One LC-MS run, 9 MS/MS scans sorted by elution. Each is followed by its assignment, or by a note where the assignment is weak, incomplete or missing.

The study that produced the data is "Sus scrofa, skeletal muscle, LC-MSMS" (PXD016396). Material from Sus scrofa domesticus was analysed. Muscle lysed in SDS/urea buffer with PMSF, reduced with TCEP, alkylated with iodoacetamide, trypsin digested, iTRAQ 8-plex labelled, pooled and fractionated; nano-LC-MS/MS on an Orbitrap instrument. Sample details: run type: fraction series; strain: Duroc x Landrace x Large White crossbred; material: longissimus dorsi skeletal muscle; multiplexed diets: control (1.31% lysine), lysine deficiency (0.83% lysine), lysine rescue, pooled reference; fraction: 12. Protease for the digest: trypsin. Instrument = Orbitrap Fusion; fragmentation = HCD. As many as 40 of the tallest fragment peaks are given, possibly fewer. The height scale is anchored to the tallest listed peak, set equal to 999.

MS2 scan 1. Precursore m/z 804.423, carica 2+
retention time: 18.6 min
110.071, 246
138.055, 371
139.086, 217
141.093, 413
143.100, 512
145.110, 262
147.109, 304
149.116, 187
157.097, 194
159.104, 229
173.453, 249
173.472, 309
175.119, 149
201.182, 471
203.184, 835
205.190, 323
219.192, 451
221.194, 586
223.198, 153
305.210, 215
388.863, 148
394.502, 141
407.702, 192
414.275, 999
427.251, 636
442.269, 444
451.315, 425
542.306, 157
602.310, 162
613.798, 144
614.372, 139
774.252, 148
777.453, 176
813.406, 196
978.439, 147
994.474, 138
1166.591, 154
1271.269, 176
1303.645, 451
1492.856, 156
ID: (+304.21)-HC(+57.02)QTYYK(+304.21)
Probability: 95%
Modifications: an iTRAQ 8-plex tag on the N-terminus, carbamidomethylation on C2 and an iTRAQ 8-plex tag on K7
Calculated monoisotopic mass: 1606.8387 Da
Neutral mass: 1606.831 Da
Labelled peaks: 414.275: a1; 442.269: b1; 451.315: y1; 110.071: imm. H; 813.406: b4-H2O; 407.702: b4-NH3^2; 777.453: y3; 602.310: b2; 1166.591: y6; 614.372: y2; 994.474: b5

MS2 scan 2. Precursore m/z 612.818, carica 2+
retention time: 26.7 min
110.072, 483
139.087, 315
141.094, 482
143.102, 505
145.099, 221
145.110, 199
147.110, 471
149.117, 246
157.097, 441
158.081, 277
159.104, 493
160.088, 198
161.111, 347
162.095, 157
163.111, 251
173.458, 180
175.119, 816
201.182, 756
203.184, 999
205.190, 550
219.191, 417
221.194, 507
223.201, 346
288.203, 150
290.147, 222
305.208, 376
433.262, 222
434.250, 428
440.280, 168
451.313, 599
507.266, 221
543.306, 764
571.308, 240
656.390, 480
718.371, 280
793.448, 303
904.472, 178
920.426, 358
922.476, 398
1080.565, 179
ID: (+304.21)-SDVSLEDR
Probability: 50%
Runners-up: other, 50%
Neutral mass: 1223.621 Da
Labelled peaks: 175.119: y1; 718.371: y6; 290.147: y2; 507.266: b2

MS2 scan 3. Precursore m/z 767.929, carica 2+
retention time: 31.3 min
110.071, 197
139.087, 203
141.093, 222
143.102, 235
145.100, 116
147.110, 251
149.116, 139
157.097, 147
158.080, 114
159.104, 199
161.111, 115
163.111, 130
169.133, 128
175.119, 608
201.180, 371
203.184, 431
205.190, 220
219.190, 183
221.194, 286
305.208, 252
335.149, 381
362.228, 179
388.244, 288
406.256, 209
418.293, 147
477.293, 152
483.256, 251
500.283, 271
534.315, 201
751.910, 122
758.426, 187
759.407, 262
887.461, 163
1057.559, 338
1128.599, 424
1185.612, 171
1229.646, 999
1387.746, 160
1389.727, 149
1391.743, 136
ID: (+304.21)-TAGLQSATPVER at M+1
Probability: 99%
Modifications: an iTRAQ 8-plex tag on the N-terminus
Calculated monoisotopic mass: 1532.8465 Da
Neutral mass: 1533.843 Da (M+1 peak)
Labelled peaks: 175.119: y1; 1128.599: y11; 1057.559: y10; 500.283: y4; 759.407: y7; 483.256: y4-NH3; 406.256: b1; 534.315: b3; 758.426: precursor-H2O^2; 887.461: y8; 477.293: b2

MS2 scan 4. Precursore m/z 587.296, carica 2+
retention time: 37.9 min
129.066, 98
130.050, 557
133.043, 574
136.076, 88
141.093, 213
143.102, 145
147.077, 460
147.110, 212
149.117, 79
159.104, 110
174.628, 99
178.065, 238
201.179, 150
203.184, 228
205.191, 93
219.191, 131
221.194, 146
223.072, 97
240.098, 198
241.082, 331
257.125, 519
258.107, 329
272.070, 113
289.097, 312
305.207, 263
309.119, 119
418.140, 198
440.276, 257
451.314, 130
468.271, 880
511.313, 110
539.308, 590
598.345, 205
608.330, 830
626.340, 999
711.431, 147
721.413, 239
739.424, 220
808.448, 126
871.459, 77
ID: (+304.21)-YASIC(+57.02)QQ
Probability: 98%
Modifications: an iTRAQ 8-plex tag on the N-terminus and carbamidomethylation on C5
Calculated monoisotopic mass: 1172.5803 Da
Neutral mass: 1172.577 Da
Labelled peaks: 626.340: b3; 468.271: b1; 608.330: b3-H2O; 539.308: b2; 133.043: imm. C(cam); 130.050: y1-NH3; 257.125: y2-H2O; 147.077: y1; 258.107: y2-NH3; 289.097: int(C(+57.02)Q); 440.276: a1; 721.413: b4-H2O; 739.424: b4; 598.345: a3; 418.140: y3-NH3; 711.431: a4; 511.313: a2; 129.066: y1-H2O; 136.076: imm. Y

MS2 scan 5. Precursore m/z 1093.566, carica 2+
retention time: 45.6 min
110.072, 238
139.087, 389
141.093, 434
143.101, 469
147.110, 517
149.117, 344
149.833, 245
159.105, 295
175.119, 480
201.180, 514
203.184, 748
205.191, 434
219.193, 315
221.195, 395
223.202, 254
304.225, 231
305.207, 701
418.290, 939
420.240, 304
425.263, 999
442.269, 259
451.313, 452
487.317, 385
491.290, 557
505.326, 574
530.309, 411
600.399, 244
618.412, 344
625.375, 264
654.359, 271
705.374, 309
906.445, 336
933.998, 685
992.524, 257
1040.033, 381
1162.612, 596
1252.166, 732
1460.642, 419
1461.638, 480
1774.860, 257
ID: (+304.21)-WYHN(+0.98)GVELQESSK(+304.21)
Probability: 65%
Runners-up: other, 35%
Neutral mass: 2185.117 Da
Labelled peaks: 491.290: b1; 451.313: y1; 906.445: b4; 654.359: b2; 625.375: y3; 110.072: imm. H

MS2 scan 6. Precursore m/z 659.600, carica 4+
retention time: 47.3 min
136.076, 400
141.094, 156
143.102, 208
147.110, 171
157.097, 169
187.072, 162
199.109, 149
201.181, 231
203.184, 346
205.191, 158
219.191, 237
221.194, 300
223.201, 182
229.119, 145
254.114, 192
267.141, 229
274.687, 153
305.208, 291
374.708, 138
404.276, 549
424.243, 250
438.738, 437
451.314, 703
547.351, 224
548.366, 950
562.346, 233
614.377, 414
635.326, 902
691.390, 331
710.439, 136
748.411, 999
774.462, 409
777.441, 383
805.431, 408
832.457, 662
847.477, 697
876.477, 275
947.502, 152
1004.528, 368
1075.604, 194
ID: (+304.21)-VSAENAAGVGEPSSPTVYYK(+304.21) at M+1
Probability: 99%
Modifications: an iTRAQ 8-plex tag on the N-terminus and an iTRAQ 8-plex tag on K20
Calculated monoisotopic mass: 2633.3798 Da
Neutral mass: 2634.371 Da (M+1 peak)
Labelled peaks: 451.314: y1; 404.276: b1; 614.377: y2; 805.431: b5; 136.076: imm. Y; 777.441: y3; 1004.528: b8; 691.390: b4; 876.477: b6; 562.346: b3; 947.502: b7

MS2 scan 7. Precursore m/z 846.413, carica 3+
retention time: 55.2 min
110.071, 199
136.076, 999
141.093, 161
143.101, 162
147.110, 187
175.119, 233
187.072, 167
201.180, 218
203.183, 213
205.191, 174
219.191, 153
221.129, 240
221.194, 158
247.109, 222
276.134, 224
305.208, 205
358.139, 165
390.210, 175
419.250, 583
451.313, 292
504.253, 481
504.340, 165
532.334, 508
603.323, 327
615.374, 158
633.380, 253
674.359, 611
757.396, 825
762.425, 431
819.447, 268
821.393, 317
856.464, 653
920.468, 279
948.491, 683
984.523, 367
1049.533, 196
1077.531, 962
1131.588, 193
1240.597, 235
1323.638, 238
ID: (+304.21)-NLTEGEEYTFQVM(+15.99)AVNSAGR at M+1
Probability: 98%
Modifications: an iTRAQ 8-plex tag on the N-terminus and oxidation on M13
Calculated monoisotopic mass: 2535.2218 Da
Neutral mass: 2536.217 Da (M+1 peak)
Labelled peaks: 136.076: imm. Y; 1077.531: b7; 757.396: y8-CH4SO; 948.491: b6; 856.464: y9-CH4SO; 674.359: y7; 419.250: b1; 532.334: b2; 504.253: y5; 762.425: b4; 984.523: y10-CH4SO; 603.323: y6; 821.393: y8; 920.468: y9; 819.447: b5; 633.380: b3; 1323.638: b9-H2O; 1240.597: b8; 175.119: y1; 276.134: int(FQ); 247.109: int(VM(+15.99)); 1049.533: a7; 1131.588: y11-CH4SO; 390.210: y4; 187.072: int(EG); 504.340: a2; 615.374: b3-H2O

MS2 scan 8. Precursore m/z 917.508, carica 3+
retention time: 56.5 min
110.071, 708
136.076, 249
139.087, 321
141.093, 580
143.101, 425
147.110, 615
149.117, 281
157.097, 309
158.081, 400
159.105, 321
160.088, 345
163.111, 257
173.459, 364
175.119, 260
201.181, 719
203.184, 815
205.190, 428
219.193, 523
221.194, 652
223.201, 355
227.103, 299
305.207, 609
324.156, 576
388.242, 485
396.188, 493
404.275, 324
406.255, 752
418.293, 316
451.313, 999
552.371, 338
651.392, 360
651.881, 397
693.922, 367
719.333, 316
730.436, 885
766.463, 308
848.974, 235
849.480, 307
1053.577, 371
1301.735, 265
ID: (+304.21)-TPLNPPEPPSNPPEVLDVTK(+304.21) at M+1
Probability: 75%
Runners-up: other, 25%
Neutral mass: 2749.502 Da (M+1 peak)
Labelled peaks: 451.313: y1; 730.436: b4; 406.255: b1; 324.156: int(PPE); 396.188: int(PPSN); 1053.577: b7; 651.392: y9^2; 552.371: y2; 766.463: y4; 849.480: y13^2+i; 848.974: y13^2

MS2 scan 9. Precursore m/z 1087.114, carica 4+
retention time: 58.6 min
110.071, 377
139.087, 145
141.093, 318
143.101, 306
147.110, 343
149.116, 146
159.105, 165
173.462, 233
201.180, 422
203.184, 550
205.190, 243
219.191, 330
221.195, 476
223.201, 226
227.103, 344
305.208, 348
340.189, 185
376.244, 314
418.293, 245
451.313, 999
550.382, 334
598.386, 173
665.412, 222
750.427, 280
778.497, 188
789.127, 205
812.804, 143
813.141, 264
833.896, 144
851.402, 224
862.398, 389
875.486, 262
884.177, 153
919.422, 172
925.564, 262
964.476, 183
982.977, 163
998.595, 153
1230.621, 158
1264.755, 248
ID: (+304.21)-LGASK(+304.21)PSK(+304.21)PTDEIQAVDTQEAPEIFLDVK(+304.21) at M+2
Probability: 85%
Runners-up: other, 15%
Modifications: an iTRAQ 8-plex tag on the N-terminus, an iTRAQ 8-plex tag on K5, an iTRAQ 8-plex tag on K8 and an iTRAQ 8-plex tag on K29
Calculated monoisotopic mass: 4342.4347 Da
Neutral mass: 4344.427 Da (M+2 peak)
Labelled peaks: 451.313: y1; 550.382: y2; 813.141: b15^3+i; 925.564: y5; 1264.755: y8; 418.293: b1; 665.412: y3; 789.127: b14^3; 778.497: y4; 884.177: b17^3; 812.804: b15^3